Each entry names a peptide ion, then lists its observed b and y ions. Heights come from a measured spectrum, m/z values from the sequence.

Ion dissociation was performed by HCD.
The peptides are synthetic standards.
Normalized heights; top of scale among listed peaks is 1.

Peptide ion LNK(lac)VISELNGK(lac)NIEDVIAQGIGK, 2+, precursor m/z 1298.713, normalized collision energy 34
147.1128   0.03 y1;
204.1343   0.17 y2;
228.1343   0.07 b2;
317.2183   0.04 y3;
374.2398   0.30 y4;
428.2504   1.00 b3;
502.2984   0.12 y5;
527.3188   0.29 b4;
573.3355   0.43 y6;
640.4028   0.07 b5;
686.4196   0.22 y7;
727.4349   0.02 b6;
757.4147   0.01 y14++;
785.4880   0.12 y8;
856.4775   0.04 b7;
900.5149   0.09 y9;
969.5615   0.03 b8;
1012.5491   0.02 b17++;
1029.5575   0.13 y10;
1142.6416   0.06 y11;
1256.6844   0.13 y12;
1456.8005   0.04 y13;
1513.8220   0.10 y14;
1627.8650   0.07 y15;
1740.9491   0.04 y16;
1869.9916   0.02 y17;
1957.0237   0.05 y18

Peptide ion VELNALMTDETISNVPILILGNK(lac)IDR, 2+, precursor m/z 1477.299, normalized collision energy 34
175.1190   0.42 y1;
229.1183   0.19 b2;
290.1459   0.09 y2;
527.2824   0.23 b5;
640.3665   0.19 b6;
717.3890   0.10 y5;
774.4105   0.42 y6;
887.4945   0.56 y7;
1000.5786   0.26 y8;
1113.6626   0.23 y9;
1323.7994   1.00 y11;
1623.9429   0.23 y14

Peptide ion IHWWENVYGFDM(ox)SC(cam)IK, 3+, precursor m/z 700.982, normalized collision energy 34
147.1128   0.78 y1;
251.1503   0.52 b2;
260.1969   0.27 y2;
312.1581   0.20 b4++;
433.7008   0.13 b6++;
437.2296   0.69 b3;
623.3089   0.18 b4;
752.3515   0.30 b5;
866.3944   1.00 b6;
965.4628   0.66 b7;
973.4117   0.29 y8;
1185.5476   0.18 b9

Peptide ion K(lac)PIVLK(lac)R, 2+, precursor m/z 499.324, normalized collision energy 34
175.1190   0.24 y1;
298.1761   0.11 b2;
375.2350   0.12 y2;
399.2658   0.35 y6++;
411.2602   0.24 b3;
412.2680   0.04 b6++;
488.3191   0.33 y3;
510.3286   0.03 b4;
587.3875   0.69 y4;
623.4127   0.01 b5;
700.4716   0.59 y5;
797.5244   1.00 y6

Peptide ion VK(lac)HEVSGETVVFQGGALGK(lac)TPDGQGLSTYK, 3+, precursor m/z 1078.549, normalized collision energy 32
147.1128   0.17 y1;
300.1918   0.05 b2;
310.1761   0.13 y2;
405.2112   0.01 b7++;
411.2238   0.11 y3;
437.2507   0.04 b3;
498.2558   0.31 y4;
520.2563   0.09 b9++;
533.2642   0.18 y10++;
566.2933   0.06 b4;
569.7906   0.22 b10++;
583.7880   0.15 y11++;
619.3248   0.27 b11++;
665.3617   0.16 b5;
668.3614   0.20 y6;
683.8461   0.04 y12++;
692.8590   0.02 b12++;
712.3568   0.03 y13++;
752.3937   0.10 b6;
756.8883   0.02 b13++;
768.8989   0.05 y14++;
785.3990   0.19 b14++;
796.4199   0.09 y7;
804.4174   0.04 y15++;
809.4152   0.01 b7;
813.9097   0.02 b15++;
832.9282   0.06 y16++;
849.4283   0.12 b16++;
853.4414   0.20 y8;
861.4388   0.04 y17++;
925.4681   0.02 y18++;
934.4811   0.01 b18++;
938.4578   0.14 b8;
968.4683   0.04 y9;
999.0024   0.04 y19++;
1039.5055   0.16 b9;
1065.5211   1.00 y10;
1085.0630   0.02 b20++;
1138.5739   0.28 b10;
1166.5688   0.48 y11;
1219.6135   0.01 b23++;
1237.6423   0.35 b11;
1366.6849   0.17 y12;
1368.6956   0.01 b26++;
1384.7107   0.08 b12;
1423.7063   0.49 y13;
1512.7693   0.10 b13;
1536.7904   0.12 y14;
1569.7908   0.04 b14;
1607.8275   0.01 y15;
1664.8490   0.03 y16;
1697.8494   0.05 b16;
1721.8705   0.08 y17;
1810.9333   0.01 b17;
1849.9291   0.01 y18;
1867.9548   0.01 b18;
1996.9974   0.01 y19

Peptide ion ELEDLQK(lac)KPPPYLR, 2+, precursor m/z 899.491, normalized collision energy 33
175.1190   0.09 y1;
243.1339   0.04 b2;
288.2030   0.02 y2;
372.1765   0.01 b3;
487.2035   0.08 b4;
548.3191   0.03 y4;
599.8508   0.01 y9++;
600.2875   0.05 b5;
645.3719   0.12 y5;
656.3928   0.05 y10++;
713.9062   0.02 y11++;
728.3461   0.04 b6;
742.4246   1.00 y6;
778.4276   0.02 y12++;
834.9696   0.01 y13++;
870.5196   0.22 y7;
1056.5571   0.01 b8;
1070.6357   0.16 y8;
1153.6100   0.02 b9;
1198.6942   0.09 y9;
1311.7783   0.02 y10;
1426.8053   0.03 y11;
1555.8479   0.02 y12